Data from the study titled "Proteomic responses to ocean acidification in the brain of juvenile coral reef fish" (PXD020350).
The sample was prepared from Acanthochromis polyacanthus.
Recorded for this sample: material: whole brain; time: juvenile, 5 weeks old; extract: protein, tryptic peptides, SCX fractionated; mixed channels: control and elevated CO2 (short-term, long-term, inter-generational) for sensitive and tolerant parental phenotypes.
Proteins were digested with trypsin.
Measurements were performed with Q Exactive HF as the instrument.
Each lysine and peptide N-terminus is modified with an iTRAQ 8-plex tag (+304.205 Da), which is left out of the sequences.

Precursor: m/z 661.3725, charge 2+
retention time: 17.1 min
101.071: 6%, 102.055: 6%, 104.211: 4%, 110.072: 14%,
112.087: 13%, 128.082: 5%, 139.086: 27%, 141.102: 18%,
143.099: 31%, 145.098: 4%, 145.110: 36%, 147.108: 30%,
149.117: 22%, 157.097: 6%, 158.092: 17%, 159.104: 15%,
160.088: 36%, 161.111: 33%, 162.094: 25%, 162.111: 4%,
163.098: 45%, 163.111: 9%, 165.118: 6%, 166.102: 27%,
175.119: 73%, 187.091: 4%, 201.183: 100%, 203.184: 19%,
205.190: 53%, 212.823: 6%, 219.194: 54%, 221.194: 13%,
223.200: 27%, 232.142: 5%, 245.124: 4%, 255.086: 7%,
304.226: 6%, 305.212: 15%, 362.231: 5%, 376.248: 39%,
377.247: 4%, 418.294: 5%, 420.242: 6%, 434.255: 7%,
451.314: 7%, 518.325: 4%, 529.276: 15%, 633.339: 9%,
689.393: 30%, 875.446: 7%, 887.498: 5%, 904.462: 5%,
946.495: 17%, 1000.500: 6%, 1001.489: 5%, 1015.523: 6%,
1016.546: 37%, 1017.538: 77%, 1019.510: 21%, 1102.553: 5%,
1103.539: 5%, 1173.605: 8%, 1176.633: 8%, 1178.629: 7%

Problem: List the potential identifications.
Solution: AAADAISVGSR (secure)

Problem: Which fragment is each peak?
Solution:
112.087 → immonium R-17
158.092 → y(1)-17
175.119 → y(1)
245.124 → y(2)-17
305.212 → cleaved tag
376.248 → b(1)
518.325 → b(3)
689.393 → y(7)
875.446 → y(9)
946.495 → y(10)

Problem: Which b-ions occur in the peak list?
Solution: b1 and b3.